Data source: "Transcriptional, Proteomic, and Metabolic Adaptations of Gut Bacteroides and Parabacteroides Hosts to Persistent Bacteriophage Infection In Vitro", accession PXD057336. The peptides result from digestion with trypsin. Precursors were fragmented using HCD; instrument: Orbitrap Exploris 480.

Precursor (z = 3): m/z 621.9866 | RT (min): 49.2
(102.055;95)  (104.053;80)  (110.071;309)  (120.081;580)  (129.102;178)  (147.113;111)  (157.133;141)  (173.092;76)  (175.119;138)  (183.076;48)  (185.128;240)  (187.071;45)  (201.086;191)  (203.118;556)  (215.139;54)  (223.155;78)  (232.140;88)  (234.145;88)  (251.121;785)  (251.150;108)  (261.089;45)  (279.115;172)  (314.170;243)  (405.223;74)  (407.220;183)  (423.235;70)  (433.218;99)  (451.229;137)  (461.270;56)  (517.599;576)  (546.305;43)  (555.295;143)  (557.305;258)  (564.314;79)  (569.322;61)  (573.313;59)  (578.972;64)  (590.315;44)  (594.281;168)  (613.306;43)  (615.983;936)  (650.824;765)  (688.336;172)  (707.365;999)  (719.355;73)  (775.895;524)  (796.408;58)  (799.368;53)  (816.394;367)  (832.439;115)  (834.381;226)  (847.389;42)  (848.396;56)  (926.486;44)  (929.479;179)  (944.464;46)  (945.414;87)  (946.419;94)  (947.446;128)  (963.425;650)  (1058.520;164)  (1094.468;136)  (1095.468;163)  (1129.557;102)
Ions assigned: {"a1": 102.06, "Imm-M": 104.05, "Imm-H": 110.07, "int AL-CO": 157.13, "a2": 173.09, "y1": 175.12, "b2-H2O": 183.08, "int AL": 185.13, "b2": 201.09, "int LH-CO": 223.16, "int LH": 251.15, "b3": 314.17, "y6++": 407.22, "a4": 423.24, "b4-H2O": 433.22, "b4": 451.23, "y12+++": 517.60, "b5-H2O": 546.31, "y13+++": 555.30, "b5": 564.31, "y4-H2O": 569.32, "y14+++": 578.97, "y9++": 594.28, "prec-H2O+++": 615.98, "y10++": 650.82, "y11++": 707.37, "y12++": 775.90, "y6-NH3": 796.41, "y13++": 832.44}
Sequence: EALHIIMNEPERQQR, 99%
Explained intensity: 53%
Backbone bonds with an ion: 8 of 14
Organism: Bacteroides intestinalis
Probably mixed in: FMEDEENLSK (2+, m/z 621.27): y1 147.11, y2 234.15, b2 279.12, y4 461.27, y5 590.32, y6 719.36, y7 834.38, y8 963.43, y9 1094.47